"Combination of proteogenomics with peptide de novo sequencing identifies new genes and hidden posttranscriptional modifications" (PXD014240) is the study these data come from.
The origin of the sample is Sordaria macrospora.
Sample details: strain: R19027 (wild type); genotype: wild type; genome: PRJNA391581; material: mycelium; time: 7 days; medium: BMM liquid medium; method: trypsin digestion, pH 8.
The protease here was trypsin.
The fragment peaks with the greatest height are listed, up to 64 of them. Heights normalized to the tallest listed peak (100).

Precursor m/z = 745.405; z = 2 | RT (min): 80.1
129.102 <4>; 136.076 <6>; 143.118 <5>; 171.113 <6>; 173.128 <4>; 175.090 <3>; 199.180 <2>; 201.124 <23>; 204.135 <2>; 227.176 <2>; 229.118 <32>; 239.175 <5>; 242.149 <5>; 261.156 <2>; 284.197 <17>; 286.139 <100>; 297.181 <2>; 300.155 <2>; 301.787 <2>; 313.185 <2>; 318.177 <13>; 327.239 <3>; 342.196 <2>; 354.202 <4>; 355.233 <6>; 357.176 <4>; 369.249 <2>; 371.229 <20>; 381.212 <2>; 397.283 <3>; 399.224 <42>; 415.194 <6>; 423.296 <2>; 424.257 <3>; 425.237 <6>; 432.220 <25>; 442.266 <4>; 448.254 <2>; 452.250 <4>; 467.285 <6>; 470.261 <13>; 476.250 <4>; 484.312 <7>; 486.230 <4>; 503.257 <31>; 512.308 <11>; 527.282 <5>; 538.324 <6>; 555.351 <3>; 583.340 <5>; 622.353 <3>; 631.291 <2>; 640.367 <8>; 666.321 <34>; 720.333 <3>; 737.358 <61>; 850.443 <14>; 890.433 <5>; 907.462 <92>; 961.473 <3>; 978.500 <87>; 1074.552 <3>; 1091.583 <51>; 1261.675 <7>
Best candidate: DLGLLAGIAYANGGGK
Chance of being right: 99%
Other contenders: none
PTMs: none
Molecular formula: C66H108N18O21
Calculated monoisotopic mass: 1488.7936 Da
Explained intensity: 88%
Backbone bonds with an ion: 13 of 15
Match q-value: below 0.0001
Organism: Sordaria macrospora
Precursor neutral mass: 1488.795 Da
Fragment matches: y2 (204.14); y3 (261.16); y4 (318.18); y5 (432.22); y6 (503.26); y7 (666.32); y8 (737.36); y9 (850.44); y10 (907.46); y11 (978.50); y12 (1091.58); b2 (229.12); b3 (286.14); b4 (399.22); b5 (512.31); b6 (583.34); b7 (640.37); y1-H2O (129.10); y5-NH3 (415.19); y6-NH3 (486.23); y8-NH3 (720.33); y10-NH3 (890.43); y11-NH3 (961.47); y12-NH3 (1074.55); b4-H2O (381.21); b7-H2O (622.35); a2 (201.12); a4 (371.23); a5 (484.31); a6 (555.35); internal LG-CO (143.12); internal LG (171.11); internal LL-CO (199.18); internal LL (227.18); internal LAG (242.15); internal LGL (284.20); internal AGIA (313.19); internal GLLA (355.23); internal LGLL (397.28); immonium Y (136.08)